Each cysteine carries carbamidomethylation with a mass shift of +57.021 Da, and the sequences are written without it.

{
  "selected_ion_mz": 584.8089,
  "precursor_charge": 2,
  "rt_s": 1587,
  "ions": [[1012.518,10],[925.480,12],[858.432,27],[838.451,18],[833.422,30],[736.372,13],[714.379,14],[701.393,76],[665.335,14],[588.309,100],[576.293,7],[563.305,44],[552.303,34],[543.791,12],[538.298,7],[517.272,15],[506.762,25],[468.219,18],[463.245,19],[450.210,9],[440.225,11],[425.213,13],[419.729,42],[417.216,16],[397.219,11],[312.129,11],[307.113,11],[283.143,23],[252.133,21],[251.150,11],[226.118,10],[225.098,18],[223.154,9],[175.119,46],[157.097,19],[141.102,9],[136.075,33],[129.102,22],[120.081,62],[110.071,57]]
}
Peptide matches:
#1 (+43.01)-LSSHIANVER (very strong, 99%)
Modified residues: carbamylation on the N-terminus; Elemental formula: C48H81N17O17; Calculated mass: 1167.5996 Da; Mass error: +3.1 ppm; Intensity explained: 60%; Bond coverage: 7 of 9; From protein: Gelsolin (GSN, P06396); Position in protein: 410-419; Protein's organism: Homo sapiens; Measured neutral mass: 1167.603 Da; Order not fixed by the main ion series: N7-E9
Fragment annotation: 175.119: y1, 517.272: y4, 588.309: y5, 701.393: y6, 838.451: y7, 419.729: y7++, 925.480: y8, 463.245: y8++, 1012.518: y9, 506.762: y9++, 157.097: b1, 468.219: b4, 226.118: b2-H2O, 450.210: b4-H2O, 129.102: a1, 440.225: a4, 576.293: parent-NH3++, 223.154: internal-HI-CO, 225.098: internal-SH, 251.150: internal-HI, 312.129: internal-SSH, 425.213: internal-SSHI, 110.071: imm. H

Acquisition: The origin of the sample is Homo sapiens. Conditions of this sample: material: urine; clinical group: healthy; extract: protein fraction (ultrafiltration retentate, digested); fraction: fraction 3-5; method: LC-MS/MS, Q Exactive. The technique used to fragment the peptides was HCD.